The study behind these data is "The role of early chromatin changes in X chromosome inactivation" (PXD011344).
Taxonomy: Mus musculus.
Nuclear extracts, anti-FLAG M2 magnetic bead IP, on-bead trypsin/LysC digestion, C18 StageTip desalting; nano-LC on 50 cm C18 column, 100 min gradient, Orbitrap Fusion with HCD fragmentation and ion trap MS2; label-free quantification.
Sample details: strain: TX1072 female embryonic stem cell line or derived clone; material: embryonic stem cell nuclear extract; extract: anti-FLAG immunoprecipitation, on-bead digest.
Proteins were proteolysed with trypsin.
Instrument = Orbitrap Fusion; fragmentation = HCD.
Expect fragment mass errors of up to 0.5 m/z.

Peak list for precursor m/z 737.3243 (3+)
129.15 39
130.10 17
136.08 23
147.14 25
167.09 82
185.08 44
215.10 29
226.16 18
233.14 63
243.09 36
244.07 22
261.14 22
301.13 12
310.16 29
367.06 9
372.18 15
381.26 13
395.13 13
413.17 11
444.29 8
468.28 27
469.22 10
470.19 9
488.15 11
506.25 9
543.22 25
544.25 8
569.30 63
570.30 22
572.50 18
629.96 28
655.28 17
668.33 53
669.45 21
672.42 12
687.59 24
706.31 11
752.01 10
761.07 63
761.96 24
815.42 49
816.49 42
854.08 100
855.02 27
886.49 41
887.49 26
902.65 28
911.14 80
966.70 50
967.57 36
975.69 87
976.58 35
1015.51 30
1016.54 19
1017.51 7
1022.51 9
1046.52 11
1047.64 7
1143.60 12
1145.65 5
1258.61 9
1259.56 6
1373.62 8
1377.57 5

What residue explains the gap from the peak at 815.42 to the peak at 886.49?
The gap comes to 71.07. The residue that fits is alanine (A), residue mass 71.04.

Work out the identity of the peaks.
{"147.14": "y1", "310.16": "y2", "381.26": "y3", "468.28": "y4", "569.30": "y5", "668.33": "y6", "815.42": "y7", "886.49": "y8", "1015.51": "y9", "1143.60": "y10", "572.50": "y10(2+)", "1258.61": "y11", "629.96": "y11(2+)", "1373.62": "y12", "687.59": "y12(2+)", "761.07": "y13(2+)", "854.08": "y15(2+)", "911.14": "y16(2+)", "975.69": "y17(2+)", "261.14": "b2", "129.15": "y1-18", "752.01": "y13-18(2+)", "243.09": "b2-18", "372.18": "b3-18", "543.22": "b5-18", "1377.57": "b12-18", "233.14": "a2", "136.08": "imm. Y", "469.22": "y4 isotope", "570.30": "y5 isotope", "669.45": "y6 isotope", "887.49": "y8 isotope", "1016.54": "y9 isotope", "1259.56": "y11 isotope"}

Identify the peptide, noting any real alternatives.
EMENGEFDDKEAFVTSAYK
Assignment confidence: 99%

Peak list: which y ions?
y1, y2, y3, y4, y5, y6, y7, y8, y9, y10, y11, y12, y13, y15, y16 and y17.

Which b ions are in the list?
b2.